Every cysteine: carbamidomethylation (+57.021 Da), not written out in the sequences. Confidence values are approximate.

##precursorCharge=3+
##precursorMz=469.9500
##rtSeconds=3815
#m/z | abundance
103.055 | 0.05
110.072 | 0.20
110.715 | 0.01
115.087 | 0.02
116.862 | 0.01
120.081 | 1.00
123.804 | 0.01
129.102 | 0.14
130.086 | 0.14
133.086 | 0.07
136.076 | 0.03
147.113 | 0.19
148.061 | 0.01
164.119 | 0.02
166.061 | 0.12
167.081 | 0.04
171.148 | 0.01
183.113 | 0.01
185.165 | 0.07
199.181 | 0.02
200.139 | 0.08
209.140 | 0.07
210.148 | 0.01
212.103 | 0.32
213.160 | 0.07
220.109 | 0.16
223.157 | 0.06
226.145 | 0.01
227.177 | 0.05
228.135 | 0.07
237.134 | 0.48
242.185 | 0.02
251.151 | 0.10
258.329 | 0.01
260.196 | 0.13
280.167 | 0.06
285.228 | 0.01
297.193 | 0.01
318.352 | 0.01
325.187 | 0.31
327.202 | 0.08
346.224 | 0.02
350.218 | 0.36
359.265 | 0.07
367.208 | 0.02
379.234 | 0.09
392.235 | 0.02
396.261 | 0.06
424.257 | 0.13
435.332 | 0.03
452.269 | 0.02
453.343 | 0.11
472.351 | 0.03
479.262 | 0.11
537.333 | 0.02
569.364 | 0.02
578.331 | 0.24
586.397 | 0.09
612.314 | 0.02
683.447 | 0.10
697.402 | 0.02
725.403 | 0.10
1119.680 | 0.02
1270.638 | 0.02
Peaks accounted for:
147.113  y1 +K
260.196  y2 +I
359.265  y3 +V
472.351  y4 +I
586.397  y5 +N
683.447  y6 +P
237.134  b2 +VH
350.218  b3 +L
578.331  b5 +LD
725.403  b6 +F
129.102  y1-H2O
130.086  y1-NH3
242.185  y2-H2O
569.364  y5-NH3
209.140  a2
697.402  a6
185.165  int. IV-CO
199.181  int. LL-CO
200.139  int. NI-CO
212.103  int. PN
213.160  int. IV
223.157  int. HL-CO
227.177  int. LL
228.135  int. NI
251.151  int. HL
325.187  int. PNI
327.202  int. NIV
424.257  int. PNIV
479.262  int. HLLD
110.072  immonium H
120.081  immonium F
Peptide matches:
  VHLLDFPNIVIK, 99%
Modified residues: none | Chemical formula: C68H110N16O16 | Calculated mass: 1406.8286 Da | Explained intensity: 80% | Bonds covered: 9 of 11 | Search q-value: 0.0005 | Species: Mus musculus | Observed mass: 1406.828 Da | Peptide ends: one end was not made by the enzyme

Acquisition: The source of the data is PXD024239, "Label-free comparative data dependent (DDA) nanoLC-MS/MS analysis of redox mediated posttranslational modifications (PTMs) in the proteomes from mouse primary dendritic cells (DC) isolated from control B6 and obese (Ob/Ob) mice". The origin of the sample is Mus musculus. enzyme=trypsin. The mass spectrometer used for acquisition was Q Exactive HF.